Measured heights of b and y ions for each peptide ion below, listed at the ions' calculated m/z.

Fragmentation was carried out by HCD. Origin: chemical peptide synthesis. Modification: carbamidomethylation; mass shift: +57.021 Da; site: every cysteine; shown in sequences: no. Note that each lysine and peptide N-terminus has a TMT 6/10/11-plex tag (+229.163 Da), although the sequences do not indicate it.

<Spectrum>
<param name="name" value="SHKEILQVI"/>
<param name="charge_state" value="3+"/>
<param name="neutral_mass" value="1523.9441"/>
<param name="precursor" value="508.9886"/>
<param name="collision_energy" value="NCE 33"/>
<mz>132.102 231.170 406.263 470.784 527.326 583.869 647.898 697.432</mz>
<intensity>100 110 40 300 450 689 999 110</intensity>
<annotation>"y1" "y2" "b3++" "b4++" "b5++" "b6++" "b7++" "b8++"</annotation>
</Spectrum>

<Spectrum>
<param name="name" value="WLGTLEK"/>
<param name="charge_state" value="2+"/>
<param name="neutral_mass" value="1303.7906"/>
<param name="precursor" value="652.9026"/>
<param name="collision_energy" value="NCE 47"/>
<mz>376.276 416.250 505.318 529.334 586.355 618.402 687.403 719.450 776.472 800.487 889.556 929.529</mz>
<intensity>609 999 250 220 220 130 170 60 150 40 80 30</intensity>
<annotation>"y1" "b1" "y2" "b2" "b3" "y3" "b4" "y4" "y5" "b5" "y6" "b6"</annotation>
</Spectrum>

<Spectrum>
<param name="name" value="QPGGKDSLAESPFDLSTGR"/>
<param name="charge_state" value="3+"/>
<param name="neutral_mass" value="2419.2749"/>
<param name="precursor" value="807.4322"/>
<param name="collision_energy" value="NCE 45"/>
<mz>120.081 175.119 232.140 333.188 358.229 420.220 455.282 463.795 512.303 521.308 533.304 564.824 621.366 648.331 656.885 721.406 764.922 795.400 892.452 944.496 979.484 983.508 1032.034 1108.527 1128.641 1179.564 1292.648 1379.680 1494.707</mz>
<intensity>110 400 100 90 679 120 30 10 30 160 999 130 110 80 80 80 60 70 180 30 180 10 30 50 20 90 30 100 20</intensity>
<annotation>"imm. F" "y1" "y2" "y3" "b1" "y4" "b2" "b5++" "b3" "b6++" "y5" "b7++" "b8++" "y6" "b9++" "b10++" "b11++" "y7" "y8" "b14++" "y9" "y17++" "y18++" "y10" "b7" "y11" "y12" "y13" "y14"</annotation>
</Spectrum>

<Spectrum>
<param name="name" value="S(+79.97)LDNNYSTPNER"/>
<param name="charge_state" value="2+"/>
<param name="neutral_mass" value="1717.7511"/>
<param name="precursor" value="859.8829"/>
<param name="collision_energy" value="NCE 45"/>
<mz>175.119 304.162 397.169 418.204 515.257 616.305 625.280 703.337 739.323 853.365 866.400 980.443 1094.486 1209.513</mz>
<intensity>999 160 160 50 529 120 60 140 30 30 100 60 250 40</intensity>
<annotation>"y1" "y2" "b1" "y3" "y4" "y5" "b3" "y6" "b4" "b5" "y7" "y8" "y9" "y10"</annotation>
</Spectrum>

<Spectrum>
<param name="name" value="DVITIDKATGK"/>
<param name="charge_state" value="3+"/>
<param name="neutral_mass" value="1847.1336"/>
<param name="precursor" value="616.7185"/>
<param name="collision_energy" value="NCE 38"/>
<mz>345.197 376.276 433.297 444.266 481.824 534.345 539.337 557.350 595.879 605.382 622.387 646.403 657.905 658.397 702.945 708.429 736.940 752.479 771.481 886.508 1077.667</mz>
<intensity>409 159 159 340 999 227 114 272 91 182 136 272 91 204 227 68 23 182 45 340 45</intensity>
<annotation>"b1" "y1" "y2" "b2" "y5++" "y3" "y6++" "b3" "y7++" "y4" "b7++" "y8++" "b8++" "b4" "y9++" "b9++" "b10++" "y10++" "b5" "b6" "y6"</annotation>
</Spectrum>

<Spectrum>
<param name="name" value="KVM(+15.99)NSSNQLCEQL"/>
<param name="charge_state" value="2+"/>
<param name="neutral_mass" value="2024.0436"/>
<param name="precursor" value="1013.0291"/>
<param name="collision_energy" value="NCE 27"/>
<mz>260.160 389.203 549.234 587.428 618.345 662.318 682.374 686.497 738.916 790.376 818.931 833.532 883.453 904.419 947.482 1034.607 1121.639 1235.682 1363.740 1476.824 1765.898</mz>
<intensity>100 40 160 110 30 60 270 80 430 30 400 40 689 30 999 20 30 60 70 120 20</intensity>
<annotation>"y2" "y3" "y4" "b1" "b7++" "y5" "b8++" "b2" "b9++" "y6" "b10++" "b3" "b11++" "y7" "b12++" "b5" "b6" "b7" "b8" "b9" "b11"</annotation>
</Spectrum>

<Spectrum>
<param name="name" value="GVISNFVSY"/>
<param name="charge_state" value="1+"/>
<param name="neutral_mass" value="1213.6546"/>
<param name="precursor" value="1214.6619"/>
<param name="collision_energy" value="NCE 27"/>
<mz>287.192 386.260 499.344 586.376 700.419 847.488 946.556 1033.588</mz>
<intensity>30 190 340 190 330 749 999 480</intensity>
<annotation>"b1" "b2" "b3" "b4" "b5" "b6" "b7" "b8"</annotation>
</Spectrum>

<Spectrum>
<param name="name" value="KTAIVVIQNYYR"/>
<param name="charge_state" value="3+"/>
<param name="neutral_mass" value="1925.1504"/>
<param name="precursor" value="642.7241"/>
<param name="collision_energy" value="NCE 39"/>
<mz>175.119 294.218 338.182 344.742 380.260 436.802 486.336 501.246 535.871 587.428 592.413 656.442 688.476 713.463 743.347 759.513 856.431 872.597 955.500 971.665 1054.568 1070.734 1167.652 1183.818 1238.689 1339.737</mz>
<intensity>549 140 50 200 929 949 999 50 829 50 320 200 40 90 260 80 340 90 280 70 240 60 80 30 30 60</intensity>
<annotation>"y1" "b1++" "y2" "b2++" "b3++" "b4++" "b5++" "y3" "b6++" "b1" "b7++" "b8++" "b2" "b9++" "y5" "b3" "y6" "b4" "y7" "b5" "y8" "b6" "y9" "b7" "y10" "y11"</annotation>
</Spectrum>

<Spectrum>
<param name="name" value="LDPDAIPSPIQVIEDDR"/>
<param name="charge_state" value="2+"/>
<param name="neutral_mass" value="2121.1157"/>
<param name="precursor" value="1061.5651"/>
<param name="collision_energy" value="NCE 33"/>
<mz>175.119 290.146 343.254 405.173 458.281 534.215 647.299 670.361 741.398 746.368 854.482 874.427 951.535 1038.567 1084.563 1171.595 1248.704 1268.648 1376.762 1381.732 1452.769 1475.831 1567.796 1664.849 1779.876 1832.984 1948.011</mz>
<intensity>180 280 160 60 999 30 30 360 330 30 320 30 10 50 60 30 20 480 20 60 250 10 20 440 40 10 10</intensity>
<annotation>"y1" "y2" "b1" "y3" "b2" "y4" "y5" "b4" "b5" "y6" "b6" "y7" "b7" "b8" "y9" "y10" "b10" "y11" "b11" "y12" "y13" "b12" "y14" "y15" "y16" "b15" "b16"</annotation>
</Spectrum>